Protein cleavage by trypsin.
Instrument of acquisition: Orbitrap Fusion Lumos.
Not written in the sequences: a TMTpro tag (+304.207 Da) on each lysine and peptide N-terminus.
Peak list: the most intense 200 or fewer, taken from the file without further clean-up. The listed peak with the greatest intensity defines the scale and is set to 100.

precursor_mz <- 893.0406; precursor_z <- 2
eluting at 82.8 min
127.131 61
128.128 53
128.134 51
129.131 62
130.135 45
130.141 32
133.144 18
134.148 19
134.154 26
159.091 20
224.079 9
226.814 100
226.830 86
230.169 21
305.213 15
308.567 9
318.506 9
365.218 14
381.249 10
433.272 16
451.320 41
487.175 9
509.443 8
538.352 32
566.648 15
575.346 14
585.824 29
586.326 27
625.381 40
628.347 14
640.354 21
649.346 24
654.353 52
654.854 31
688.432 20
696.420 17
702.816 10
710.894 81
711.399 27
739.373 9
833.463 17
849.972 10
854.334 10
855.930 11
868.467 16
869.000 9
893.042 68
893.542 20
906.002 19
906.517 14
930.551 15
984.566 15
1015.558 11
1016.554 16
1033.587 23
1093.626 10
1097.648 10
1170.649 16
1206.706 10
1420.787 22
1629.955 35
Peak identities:
* 127.131 = reporter
* 128.128 = reporter
* 128.134 = reporter
* 129.131 = reporter
* 130.135 = reporter
* 130.141 = reporter
* 133.144 = reporter
* 134.148 = reporter
* 134.154 = reporter
* 305.213 = whole tag
* 433.272 = b_1
* 451.320 = y_1
* 575.346 = b_3
* 688.432 = b_4
* 893.042 = precursor^2
* 893.542 = precursor^2 13C
* 930.551 = b_6
* 984.566 = y_5
* 1093.626 = b_7
* 1097.648 = y_6
* 1206.706 = b_8
ID: QAAILEYLQK - 90%
PTMs: only the fixed ones
Precursor mass error: -1.5 ppm
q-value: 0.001
Precursor neutral mass: 1784.067 Da